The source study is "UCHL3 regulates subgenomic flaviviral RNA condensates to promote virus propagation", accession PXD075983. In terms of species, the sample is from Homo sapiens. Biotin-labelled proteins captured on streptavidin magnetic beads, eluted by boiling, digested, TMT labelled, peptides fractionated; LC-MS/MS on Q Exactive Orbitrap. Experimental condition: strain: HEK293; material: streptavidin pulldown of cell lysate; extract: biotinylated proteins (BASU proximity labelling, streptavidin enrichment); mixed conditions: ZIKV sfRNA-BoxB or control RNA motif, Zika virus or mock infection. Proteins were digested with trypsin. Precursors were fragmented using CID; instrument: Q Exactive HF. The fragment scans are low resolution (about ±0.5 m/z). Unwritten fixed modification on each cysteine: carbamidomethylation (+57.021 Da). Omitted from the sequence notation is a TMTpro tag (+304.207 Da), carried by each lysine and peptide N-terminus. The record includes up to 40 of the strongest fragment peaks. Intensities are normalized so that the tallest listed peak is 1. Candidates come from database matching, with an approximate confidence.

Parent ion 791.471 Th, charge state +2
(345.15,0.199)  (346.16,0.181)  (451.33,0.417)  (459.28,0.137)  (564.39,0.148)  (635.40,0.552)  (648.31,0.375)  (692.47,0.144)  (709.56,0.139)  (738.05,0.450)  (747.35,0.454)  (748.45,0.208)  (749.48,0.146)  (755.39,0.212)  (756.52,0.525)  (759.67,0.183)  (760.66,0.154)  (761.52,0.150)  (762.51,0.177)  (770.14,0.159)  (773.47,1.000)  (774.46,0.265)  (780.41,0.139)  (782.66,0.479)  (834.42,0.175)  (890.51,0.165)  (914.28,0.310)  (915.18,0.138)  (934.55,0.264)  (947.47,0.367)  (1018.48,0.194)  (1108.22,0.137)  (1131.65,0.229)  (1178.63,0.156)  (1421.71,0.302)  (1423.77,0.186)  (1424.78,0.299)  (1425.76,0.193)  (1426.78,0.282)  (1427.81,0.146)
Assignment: VEDLEQLK
Probability: 0.99
Alternatives: none
PTMs: only the fixed ones | Elemental formula: C58[13C]14H122N12[15N]4O22 | Source protein: Pericentrin (PCNT, O95613) | Location: 498-505 | Protein's organism: Homo sapiens | Observed mass: 1580.927 Da | Order not shown by the fragments: E2-D3, L4-E5
What each peak is: 451.33 -> y1; 564.39 -> y2; 692.47 -> y3; 934.55 -> y5; 1178.63 -> y7; 648.31 -> b3; 890.51 -> b5; 1018.48 -> b6; 1131.65 -> b7; 782.66 -> p-H2O++